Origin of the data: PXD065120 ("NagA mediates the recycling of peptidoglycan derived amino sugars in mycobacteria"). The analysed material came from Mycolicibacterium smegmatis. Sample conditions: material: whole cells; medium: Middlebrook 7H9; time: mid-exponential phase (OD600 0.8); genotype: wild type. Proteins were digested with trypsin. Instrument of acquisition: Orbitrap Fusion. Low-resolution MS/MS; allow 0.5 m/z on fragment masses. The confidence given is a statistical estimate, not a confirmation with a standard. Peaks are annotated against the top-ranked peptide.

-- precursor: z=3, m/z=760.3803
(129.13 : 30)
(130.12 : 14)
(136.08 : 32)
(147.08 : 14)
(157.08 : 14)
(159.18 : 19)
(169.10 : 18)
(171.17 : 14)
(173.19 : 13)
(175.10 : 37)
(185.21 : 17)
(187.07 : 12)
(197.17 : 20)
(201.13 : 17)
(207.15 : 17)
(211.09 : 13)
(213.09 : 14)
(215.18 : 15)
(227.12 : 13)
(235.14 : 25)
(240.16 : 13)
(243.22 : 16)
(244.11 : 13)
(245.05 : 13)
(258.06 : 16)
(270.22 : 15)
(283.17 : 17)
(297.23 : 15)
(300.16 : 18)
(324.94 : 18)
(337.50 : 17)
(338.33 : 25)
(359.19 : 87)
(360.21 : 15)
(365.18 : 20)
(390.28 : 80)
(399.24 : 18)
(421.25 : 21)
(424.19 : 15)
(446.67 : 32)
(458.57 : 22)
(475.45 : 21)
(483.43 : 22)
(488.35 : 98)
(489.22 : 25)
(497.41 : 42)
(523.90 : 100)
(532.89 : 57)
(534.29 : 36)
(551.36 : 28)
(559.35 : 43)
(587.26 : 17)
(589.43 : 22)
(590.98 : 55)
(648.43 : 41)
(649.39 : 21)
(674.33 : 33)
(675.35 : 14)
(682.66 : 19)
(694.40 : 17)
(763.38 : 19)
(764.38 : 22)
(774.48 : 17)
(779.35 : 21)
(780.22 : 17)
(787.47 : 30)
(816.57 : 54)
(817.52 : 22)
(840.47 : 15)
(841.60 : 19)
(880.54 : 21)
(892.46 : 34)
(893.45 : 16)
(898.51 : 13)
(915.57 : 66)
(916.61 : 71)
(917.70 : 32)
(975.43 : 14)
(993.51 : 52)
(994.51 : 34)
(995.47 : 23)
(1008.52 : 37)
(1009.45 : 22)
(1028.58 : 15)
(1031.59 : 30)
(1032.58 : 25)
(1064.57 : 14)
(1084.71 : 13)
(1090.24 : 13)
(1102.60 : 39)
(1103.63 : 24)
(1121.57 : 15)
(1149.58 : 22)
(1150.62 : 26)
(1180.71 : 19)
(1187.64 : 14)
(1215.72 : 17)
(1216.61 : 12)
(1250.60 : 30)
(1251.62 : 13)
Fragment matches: 523.90 is b10-H2O^2, 488.35 is y4, 359.19 is b3 or y3, 390.28 is b7^2, 916.61 is y8, 532.89 is b10^2, 993.51 is b9, 559.35 is y5, 497.41 is b9^2, 1102.60 is y10, 175.10 is y1, 994.51 is b9 M+1, 892.46 is b8, 674.33 is y6, 446.67 is b8^2, 917.70 is y8 M+1, 1031.59 is y9, 787.47 is y7, 489.22 is y4 M+1, 1032.58 is y9 M+1, 1103.63 is y10 M+1, 589.43 is b11^2, 779.35 is b7, 682.66 is b13^2, 1215.72 is y11, 694.40 is y13^2, 893.45 is b8 M+1, 297.23 is b5^2, 270.22 is y2-H2O, 1064.57 is b10, 675.35 is y6 M+1, 227.12 is b2-NH3, 898.51 is y8-H2O, 1216.61 is y11 M+1
Best match: SRDPHADLTALADELDAEALR
Chance of being right: 99%
Formula: C95H155N29O36; Theoretical neutral mass: 2278.1190 Da; Precursor mass error: +0.1 ppm; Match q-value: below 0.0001; Precursor neutral mass: 2278.119 Da; Order not fixed by the main ion series: S1-H5, A6-D7, E18-L20